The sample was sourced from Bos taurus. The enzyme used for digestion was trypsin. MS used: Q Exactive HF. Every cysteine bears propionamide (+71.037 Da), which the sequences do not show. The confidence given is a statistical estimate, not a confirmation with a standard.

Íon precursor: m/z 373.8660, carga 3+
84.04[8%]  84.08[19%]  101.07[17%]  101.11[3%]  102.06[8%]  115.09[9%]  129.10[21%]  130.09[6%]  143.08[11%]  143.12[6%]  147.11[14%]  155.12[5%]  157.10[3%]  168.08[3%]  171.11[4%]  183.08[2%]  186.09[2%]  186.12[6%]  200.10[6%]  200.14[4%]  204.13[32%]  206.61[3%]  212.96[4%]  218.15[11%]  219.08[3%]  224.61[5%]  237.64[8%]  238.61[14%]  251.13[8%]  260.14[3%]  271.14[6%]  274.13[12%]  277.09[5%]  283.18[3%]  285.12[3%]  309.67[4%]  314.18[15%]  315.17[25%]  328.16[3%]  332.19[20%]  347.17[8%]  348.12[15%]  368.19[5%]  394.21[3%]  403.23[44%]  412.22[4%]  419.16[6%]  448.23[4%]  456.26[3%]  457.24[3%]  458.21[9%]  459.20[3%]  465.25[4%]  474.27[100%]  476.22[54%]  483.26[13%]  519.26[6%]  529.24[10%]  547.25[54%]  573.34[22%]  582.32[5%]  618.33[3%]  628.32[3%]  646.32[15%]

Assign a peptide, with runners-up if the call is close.
KAM[Oxidation]EAVAAQGK (0.99)

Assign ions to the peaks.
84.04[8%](imm E-H2O)  84.08[19%](imm K-NH3)  101.07[17%](imm Q)  101.11[3%](a(1))  102.06[8%](imm E)  115.09[9%](int(AA-CO))  129.10[21%](y(1)-H2O)  130.09[6%](y(1)-NH3)  143.08[11%](int(AA))  143.12[6%](int(AV-CO))  147.11[14%](y(1))  155.12[5%](?)  157.10[3%](?)  168.08[3%](?)  171.11[4%](int(AV))  183.08[2%](?)  186.09[2%](int(QG))  186.12[6%](y(2)-H2O)  200.10[6%](int(AQ))  200.14[4%](b(2))  204.13[32%](y(2))  206.61[3%](?)  212.96[4%](?)  218.15[11%](?)  219.08[3%](int(AM[Oxidation]))  224.61[5%](?)  237.64[8%](y(5)(2+))  238.61[14%](b(4)(2+))  251.13[8%](?)  260.14[3%](?)  271.14[6%](int(AAQ))  274.13[12%](b(5)(2+))  277.09[5%](int(M[Oxidation]E))  283.18[3%](b(3)-CH4SO)  285.12[3%](?)  309.67[4%](?)  314.18[15%](y(3)-H2O)  315.17[25%](y(3)-NH3)  328.16[3%](int(AAQG))  332.19[20%](y(3))  347.17[8%](b(3))  348.12[15%](int(AM[Oxidation]E))  368.19[5%](precursor-NH3(3+))  394.21[3%](?)  403.23[44%](y(4))  412.22[4%](b(4)-CH4SO)  419.16[6%](int(AM[Oxidation]EA))  448.23[4%](?)  456.26[3%](?)  457.24[3%](y(5)-NH3)  458.21[9%](b(4)-H2O)  459.20[3%](?)  465.25[4%](?)  474.27[100%](y(5))  476.22[54%](b(4))  483.26[13%](b(5)-CH4SO)  519.26[6%](a(5))  529.24[10%](b(5)-H2O)  547.25[54%](b(5))  573.34[22%](y(6))  582.32[5%](b(6)-CH4SO)  618.33[3%](?)  628.32[3%](b(6)-H2O)  646.32[15%](b(6))

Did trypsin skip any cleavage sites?
The sequence shows 1: after K1.

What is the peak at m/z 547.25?
m/z 547.25 is b(5): the first 5 residues (KAMEA), charge 1+.

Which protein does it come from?
Phosphoglycerate mutase 2 (PGAM2, Q32KV0), residues 241 to 251; it is shared, with other genes numbering 1.